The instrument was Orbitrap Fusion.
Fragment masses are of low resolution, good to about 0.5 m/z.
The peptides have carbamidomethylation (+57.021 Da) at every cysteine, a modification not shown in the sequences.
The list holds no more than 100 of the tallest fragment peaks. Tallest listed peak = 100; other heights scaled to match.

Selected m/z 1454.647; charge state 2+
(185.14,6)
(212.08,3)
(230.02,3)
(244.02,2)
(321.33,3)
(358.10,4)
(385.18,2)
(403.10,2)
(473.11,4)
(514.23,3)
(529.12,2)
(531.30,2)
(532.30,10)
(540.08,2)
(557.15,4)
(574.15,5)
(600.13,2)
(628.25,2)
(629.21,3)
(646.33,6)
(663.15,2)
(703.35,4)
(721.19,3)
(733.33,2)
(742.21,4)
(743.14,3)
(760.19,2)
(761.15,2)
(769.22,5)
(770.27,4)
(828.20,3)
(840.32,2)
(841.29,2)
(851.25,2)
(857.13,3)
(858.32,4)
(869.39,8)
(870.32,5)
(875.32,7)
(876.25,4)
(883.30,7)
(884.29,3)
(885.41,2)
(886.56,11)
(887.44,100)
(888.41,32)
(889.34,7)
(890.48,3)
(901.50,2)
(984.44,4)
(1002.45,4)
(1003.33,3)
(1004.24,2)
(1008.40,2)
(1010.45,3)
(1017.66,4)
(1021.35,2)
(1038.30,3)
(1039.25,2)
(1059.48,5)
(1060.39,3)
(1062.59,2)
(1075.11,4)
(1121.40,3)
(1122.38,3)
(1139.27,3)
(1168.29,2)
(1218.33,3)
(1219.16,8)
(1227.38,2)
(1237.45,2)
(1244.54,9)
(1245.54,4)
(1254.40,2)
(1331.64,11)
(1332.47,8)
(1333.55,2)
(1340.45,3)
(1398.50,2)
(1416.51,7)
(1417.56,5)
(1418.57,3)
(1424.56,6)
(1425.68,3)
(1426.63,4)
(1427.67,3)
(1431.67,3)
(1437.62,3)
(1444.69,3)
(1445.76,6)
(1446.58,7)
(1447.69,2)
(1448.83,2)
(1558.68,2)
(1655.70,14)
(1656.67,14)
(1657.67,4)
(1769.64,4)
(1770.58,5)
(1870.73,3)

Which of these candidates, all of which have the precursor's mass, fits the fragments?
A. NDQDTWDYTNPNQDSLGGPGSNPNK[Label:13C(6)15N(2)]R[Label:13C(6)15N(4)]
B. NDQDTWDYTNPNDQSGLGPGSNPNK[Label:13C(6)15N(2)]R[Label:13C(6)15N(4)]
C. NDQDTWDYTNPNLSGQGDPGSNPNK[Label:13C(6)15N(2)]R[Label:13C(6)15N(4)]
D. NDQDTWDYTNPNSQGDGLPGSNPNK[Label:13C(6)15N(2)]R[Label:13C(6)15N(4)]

Chosen: C (NDQDTWDYTNPNLSGQGDPGSNPNK[Label:13C(6)15N(2)]R[Label:13C(6)15N(4)]). Match counts for b and y ions: 26 for A, 26 for B, 30 for C and 26 for D.

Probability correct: 99%
Annotation: 185.14 y1, 212.08 b2-18, 230.02 b2, 321.33 y2, 358.10 b3, 473.11 b4, 514.23 y4-18, 532.30 y4, 557.15 b5-17, 574.15 b5, 628.25 y5-18, 646.33 y5, 733.33 y6, 742.21 b6-18, 760.19 b6, 858.32 b7-17, 869.39 y8-18, 875.32 b7, 876.25 b7 isotope, 887.44 y8, 888.41 y8 isotope, 984.44 y9-18, 1002.45 y9, 1003.33 y9 isotope, 1021.35 b8-17, 1038.30 b8, 1039.25 b8 isotope, 1059.48 y10, 1060.39 y10 isotope, 1075.11 y20^2+, 1121.40 b9-18, 1244.54 y12, 1245.54 y12 isotope, 1331.64 y13, 1426.63 y14-18, 1444.69 y14, 1446.58 b12-18, 1447.69 b12-18 isotope, 1558.68 y15, 1655.70 y16, 1656.67 y16 isotope